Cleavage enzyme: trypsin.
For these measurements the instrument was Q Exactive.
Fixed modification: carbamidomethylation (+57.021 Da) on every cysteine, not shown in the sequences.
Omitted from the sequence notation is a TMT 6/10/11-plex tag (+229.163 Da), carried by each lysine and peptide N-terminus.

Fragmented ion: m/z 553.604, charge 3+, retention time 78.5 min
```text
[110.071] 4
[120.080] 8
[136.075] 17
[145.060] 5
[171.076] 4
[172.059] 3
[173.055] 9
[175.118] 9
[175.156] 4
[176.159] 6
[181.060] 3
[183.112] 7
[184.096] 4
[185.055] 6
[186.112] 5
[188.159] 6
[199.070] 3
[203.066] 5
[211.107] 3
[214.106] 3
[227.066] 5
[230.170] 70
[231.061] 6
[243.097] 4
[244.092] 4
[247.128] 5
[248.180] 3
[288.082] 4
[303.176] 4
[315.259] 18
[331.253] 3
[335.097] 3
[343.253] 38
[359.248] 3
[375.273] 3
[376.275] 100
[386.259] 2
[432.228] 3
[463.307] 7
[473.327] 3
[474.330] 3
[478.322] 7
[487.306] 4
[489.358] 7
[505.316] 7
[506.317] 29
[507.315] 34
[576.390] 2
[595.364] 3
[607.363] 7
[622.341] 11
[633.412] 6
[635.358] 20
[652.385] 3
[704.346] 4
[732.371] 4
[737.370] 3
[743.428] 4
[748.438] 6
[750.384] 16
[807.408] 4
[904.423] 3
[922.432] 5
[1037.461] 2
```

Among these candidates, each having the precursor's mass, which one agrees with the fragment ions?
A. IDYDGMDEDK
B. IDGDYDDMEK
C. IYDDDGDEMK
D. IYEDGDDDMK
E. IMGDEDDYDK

D - IYEDGDDDMK. b and y ions matched: 2 for A, 3 for B, 4 for C, 11 for D and 2 for E.

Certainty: 99%
Peak annotations: y1 (376.275), intact tag (230.170), b1 (343.253), y2 (507.315), b2 (506.317), b3 (635.358), a1 (315.259), immonium Y (136.075), b4 (750.384), y3 (622.341), int. DG (173.055), a2 (478.322), a3 (607.363), int. DD (231.061), int. DD-CO (203.066), b6 (922.432), int. DG-CO (145.060), int. DGD (288.082), b4-H2O (732.371), b5 (807.408), y4 (737.370), y1-NH3 (359.248), b6-H2O (904.423), b7 (1037.461)